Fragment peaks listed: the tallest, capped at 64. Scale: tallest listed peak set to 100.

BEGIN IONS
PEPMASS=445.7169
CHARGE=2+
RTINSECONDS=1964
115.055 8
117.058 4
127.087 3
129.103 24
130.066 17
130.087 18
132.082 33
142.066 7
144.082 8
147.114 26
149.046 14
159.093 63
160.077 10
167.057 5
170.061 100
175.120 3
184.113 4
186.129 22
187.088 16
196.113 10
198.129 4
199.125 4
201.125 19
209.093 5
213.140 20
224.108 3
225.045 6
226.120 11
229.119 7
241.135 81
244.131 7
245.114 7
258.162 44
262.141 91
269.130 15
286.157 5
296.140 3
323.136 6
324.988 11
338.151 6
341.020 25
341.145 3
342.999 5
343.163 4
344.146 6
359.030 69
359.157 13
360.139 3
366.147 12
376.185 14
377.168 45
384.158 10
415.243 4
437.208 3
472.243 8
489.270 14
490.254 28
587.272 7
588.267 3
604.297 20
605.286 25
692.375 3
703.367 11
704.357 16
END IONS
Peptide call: WVDIN[Deamidated]DK (secure, 99%)
Modified residues: deamidation on N5
Precursor error: +1.2 ppm
Matched intensity: 40%
Backbone bonds with an ion: 6 of 6
From protein: ADP-ribose pyrophosphatase, mitochondrial (NUDT9, Q9BW91)
Residues: 311-317
Species: Homo sapiens
Measured neutral mass: 889.419 Da
Stretches of unproven order: none
Peak annotations:
262.141  y2
159.093  imm(W)
377.168  y3
258.162  a2
490.254  y4
147.114  y1
605.286  y5
129.103  y1-H2O
130.087  y1-NH3
704.357  y6
359.157  y3-H2O
472.243  y4-H2O
245.114  y2-NH3
244.131  y2-H2O
587.272  y5-H2O
344.146  internal DIN[Deamidated]
286.157  b2
360.139  y3-NH3
437.208  prec-NH3²⁺

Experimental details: The sample derives from Homo sapiens. Digestion was done with trypsin. Peptide fragmentation: HCD.